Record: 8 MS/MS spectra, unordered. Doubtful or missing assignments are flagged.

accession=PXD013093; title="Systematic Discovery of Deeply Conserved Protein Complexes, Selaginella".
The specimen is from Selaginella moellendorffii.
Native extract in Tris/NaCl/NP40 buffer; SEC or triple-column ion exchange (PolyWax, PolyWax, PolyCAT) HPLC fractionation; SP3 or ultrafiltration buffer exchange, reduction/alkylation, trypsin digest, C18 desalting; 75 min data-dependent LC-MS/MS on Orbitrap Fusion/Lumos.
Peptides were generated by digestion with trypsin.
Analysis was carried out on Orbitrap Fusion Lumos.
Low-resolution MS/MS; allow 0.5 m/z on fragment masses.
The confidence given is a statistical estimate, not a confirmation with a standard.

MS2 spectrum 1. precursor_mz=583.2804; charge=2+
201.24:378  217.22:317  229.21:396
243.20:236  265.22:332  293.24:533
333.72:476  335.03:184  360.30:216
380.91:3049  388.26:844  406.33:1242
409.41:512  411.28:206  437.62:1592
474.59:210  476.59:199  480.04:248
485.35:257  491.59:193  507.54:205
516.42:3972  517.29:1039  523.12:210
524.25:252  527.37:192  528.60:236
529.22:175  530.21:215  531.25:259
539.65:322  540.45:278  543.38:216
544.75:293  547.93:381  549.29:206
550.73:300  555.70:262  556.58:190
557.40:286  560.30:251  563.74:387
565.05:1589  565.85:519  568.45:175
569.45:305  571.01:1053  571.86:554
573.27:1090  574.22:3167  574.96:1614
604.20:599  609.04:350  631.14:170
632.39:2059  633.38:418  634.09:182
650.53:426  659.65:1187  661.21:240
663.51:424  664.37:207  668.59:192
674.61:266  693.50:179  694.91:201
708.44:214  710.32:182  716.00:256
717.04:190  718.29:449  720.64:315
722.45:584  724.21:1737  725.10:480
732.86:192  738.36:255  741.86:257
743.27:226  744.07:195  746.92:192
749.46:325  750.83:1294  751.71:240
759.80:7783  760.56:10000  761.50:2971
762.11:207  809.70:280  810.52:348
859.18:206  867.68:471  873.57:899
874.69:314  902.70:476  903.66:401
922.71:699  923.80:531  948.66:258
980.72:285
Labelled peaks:
* 265.22 = a2
* 293.24 = b2
* 380.91 = y6^2
* 388.26 = b3-18
* 406.33 = b3
* 437.62 = y7^2
* 485.35 = b4-18
* 516.42 = y4
* 517.29 = y4 13C
* 574.22 = p-18^2
* 632.39 = b5-18
* 633.38 = b5-18 13C
* 663.51 = y5
* 664.37 = y5 13C
* 760.56 = y6
* 761.50 = y6 13C
* 873.57 = y7
* 874.69 = y7 13C
Rank 1: EYLPFPEDR
Conf.: fair, 75%

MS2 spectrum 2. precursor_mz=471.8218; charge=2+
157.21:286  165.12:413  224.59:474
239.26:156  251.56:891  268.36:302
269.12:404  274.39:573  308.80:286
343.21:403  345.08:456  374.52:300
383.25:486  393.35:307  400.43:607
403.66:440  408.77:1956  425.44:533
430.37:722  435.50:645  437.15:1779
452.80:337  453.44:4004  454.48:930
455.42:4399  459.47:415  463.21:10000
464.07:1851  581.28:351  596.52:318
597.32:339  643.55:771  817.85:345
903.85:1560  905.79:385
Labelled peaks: -
Rank 1: no peptide assigned

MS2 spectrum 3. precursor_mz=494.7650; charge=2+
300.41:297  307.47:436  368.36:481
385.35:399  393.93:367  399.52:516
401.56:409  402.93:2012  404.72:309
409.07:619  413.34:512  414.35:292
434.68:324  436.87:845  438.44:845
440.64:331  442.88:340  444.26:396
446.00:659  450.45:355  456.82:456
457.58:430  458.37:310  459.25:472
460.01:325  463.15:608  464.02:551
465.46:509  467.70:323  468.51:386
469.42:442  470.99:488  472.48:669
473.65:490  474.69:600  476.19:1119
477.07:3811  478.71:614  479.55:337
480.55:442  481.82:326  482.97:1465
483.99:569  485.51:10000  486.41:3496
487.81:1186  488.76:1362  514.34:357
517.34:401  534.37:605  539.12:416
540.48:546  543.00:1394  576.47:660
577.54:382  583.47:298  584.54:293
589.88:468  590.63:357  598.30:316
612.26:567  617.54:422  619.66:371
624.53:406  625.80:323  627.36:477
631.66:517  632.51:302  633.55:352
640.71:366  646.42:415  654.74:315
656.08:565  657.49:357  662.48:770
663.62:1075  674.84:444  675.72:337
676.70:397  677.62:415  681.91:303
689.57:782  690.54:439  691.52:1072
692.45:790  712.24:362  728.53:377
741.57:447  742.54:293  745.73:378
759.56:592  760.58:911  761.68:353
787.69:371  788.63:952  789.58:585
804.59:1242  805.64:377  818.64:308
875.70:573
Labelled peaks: -
Rank 1: not identified

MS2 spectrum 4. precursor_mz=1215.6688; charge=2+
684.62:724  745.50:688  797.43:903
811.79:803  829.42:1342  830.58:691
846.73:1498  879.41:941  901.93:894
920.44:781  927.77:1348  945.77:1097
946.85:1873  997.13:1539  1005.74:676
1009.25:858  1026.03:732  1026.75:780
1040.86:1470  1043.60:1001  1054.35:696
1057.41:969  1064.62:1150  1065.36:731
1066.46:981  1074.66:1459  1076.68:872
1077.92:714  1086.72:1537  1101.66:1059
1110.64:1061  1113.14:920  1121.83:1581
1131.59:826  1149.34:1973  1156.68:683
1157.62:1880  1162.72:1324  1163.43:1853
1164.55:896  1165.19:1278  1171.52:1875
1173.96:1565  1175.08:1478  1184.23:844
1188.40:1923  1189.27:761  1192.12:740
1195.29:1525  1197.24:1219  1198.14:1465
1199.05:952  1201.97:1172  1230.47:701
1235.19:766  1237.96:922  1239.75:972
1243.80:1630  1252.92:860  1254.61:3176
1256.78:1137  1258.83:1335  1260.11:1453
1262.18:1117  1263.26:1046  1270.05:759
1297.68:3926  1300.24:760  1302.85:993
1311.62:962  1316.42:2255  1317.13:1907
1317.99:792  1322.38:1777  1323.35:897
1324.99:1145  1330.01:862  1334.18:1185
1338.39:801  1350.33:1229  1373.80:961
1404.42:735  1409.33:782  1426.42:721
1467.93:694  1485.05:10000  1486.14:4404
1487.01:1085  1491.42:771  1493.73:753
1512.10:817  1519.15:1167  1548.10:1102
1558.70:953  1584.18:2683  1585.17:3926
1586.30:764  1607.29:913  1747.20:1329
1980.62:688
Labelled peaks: -
Rank 1: unknown

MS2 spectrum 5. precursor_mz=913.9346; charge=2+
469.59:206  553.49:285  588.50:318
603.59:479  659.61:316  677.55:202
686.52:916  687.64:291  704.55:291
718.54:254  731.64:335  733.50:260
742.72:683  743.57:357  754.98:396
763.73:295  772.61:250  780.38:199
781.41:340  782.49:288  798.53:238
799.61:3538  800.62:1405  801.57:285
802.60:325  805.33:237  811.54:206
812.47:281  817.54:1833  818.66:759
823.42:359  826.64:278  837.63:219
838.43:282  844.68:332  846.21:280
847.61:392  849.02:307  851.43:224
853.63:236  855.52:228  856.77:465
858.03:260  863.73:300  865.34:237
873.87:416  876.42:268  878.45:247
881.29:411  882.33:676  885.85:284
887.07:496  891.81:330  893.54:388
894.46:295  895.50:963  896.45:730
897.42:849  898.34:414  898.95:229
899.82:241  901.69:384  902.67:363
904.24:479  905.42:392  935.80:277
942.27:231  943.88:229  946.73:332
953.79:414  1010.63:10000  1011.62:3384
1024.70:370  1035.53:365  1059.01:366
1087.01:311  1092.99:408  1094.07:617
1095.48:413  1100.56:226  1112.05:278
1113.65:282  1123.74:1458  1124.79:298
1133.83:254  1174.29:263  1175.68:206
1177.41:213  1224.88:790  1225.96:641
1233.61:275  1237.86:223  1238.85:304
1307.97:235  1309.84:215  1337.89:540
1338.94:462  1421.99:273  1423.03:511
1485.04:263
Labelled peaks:
* 603.59 = b6
* 686.52 = b7-18
* 687.64 = b7-18 13C
* 704.55 = b7
* 799.61 = b8-18
* 800.62 = b8-18 13C
* 817.54 = b8
* 818.66 = b8 13C
* 895.50 = y7-18
* 953.79 = b10-18
* 1010.63 = y8
* 1011.62 = y8 13C
* 1123.74 = y9
* 1124.79 = y9 13C
* 1337.89 = y11
* 1338.94 = y11 13C
Rank 1: FVGGELTIPGEEEM[Oxidation]FR
Conf.: fair, 80%

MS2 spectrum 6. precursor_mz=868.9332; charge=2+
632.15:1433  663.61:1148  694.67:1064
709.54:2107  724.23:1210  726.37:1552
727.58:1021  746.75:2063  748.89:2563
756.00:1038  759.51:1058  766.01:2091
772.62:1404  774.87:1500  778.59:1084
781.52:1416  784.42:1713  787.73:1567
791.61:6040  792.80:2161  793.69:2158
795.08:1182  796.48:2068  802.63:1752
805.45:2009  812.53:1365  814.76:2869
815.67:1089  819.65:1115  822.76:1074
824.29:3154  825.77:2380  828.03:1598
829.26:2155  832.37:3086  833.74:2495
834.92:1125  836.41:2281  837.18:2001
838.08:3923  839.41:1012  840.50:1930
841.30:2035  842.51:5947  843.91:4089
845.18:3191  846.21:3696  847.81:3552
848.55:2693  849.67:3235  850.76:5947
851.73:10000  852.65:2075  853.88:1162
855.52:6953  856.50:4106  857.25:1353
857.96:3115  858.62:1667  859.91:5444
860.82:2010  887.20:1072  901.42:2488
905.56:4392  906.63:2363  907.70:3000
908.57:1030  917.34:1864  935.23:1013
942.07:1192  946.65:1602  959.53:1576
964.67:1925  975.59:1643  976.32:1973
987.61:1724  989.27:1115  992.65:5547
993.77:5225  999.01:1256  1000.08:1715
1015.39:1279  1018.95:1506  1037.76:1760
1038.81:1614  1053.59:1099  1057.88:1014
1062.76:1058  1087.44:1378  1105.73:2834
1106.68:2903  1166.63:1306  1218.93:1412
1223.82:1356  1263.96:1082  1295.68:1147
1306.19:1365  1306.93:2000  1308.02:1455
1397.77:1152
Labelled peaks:
* 791.61 = y7
* 792.80 = y7 13C
* 825.77 = y16^2
* 859.91 = p-18^2
* 905.56 = y8
* 906.63 = y8 13C
* 946.65 = b10
* 975.59 = y9-17
* 992.65 = y9
* 1105.73 = y10
Rank 1: SSASVSLLSNPEETSTK
Conf.: tentative, 55%

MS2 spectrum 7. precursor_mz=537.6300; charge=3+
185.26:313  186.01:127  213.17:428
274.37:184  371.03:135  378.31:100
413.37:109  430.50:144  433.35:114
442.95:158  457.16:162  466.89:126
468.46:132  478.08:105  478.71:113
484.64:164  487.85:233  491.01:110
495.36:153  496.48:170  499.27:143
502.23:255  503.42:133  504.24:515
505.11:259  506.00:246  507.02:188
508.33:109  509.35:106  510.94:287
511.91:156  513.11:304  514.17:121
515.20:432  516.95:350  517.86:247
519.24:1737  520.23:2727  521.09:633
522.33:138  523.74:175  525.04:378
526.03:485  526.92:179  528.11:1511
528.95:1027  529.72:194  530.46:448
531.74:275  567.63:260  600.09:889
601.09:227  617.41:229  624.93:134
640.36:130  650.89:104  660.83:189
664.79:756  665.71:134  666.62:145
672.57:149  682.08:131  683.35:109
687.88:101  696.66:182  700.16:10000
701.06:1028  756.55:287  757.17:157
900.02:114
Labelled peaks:
* 185.26 = a2
* 213.17 = b2
* 600.09 = y11^2
* 700.16 = y13^2
* 756.55 = y14^2
Rank 1: VIAEGLRPEDTPVSK
Conf.: fair, 80%

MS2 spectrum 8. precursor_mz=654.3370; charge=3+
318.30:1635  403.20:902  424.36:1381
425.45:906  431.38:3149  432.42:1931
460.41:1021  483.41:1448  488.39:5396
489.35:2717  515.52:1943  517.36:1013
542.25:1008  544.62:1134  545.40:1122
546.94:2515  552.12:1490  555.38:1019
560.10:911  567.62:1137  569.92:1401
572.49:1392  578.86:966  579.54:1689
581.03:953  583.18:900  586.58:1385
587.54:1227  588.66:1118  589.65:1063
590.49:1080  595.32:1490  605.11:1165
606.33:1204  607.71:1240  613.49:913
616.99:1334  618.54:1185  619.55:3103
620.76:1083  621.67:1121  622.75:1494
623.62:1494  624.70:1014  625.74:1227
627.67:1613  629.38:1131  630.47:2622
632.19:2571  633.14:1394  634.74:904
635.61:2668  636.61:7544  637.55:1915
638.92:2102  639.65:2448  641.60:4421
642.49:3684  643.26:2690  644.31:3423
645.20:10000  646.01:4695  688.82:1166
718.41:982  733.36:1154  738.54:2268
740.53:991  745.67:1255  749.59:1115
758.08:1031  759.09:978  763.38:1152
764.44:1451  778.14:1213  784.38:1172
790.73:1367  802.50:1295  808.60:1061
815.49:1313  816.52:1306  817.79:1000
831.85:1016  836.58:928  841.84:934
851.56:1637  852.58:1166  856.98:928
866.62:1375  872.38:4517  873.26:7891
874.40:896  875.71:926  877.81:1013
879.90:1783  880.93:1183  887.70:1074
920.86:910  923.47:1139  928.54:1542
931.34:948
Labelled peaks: -
Rank 1: unknown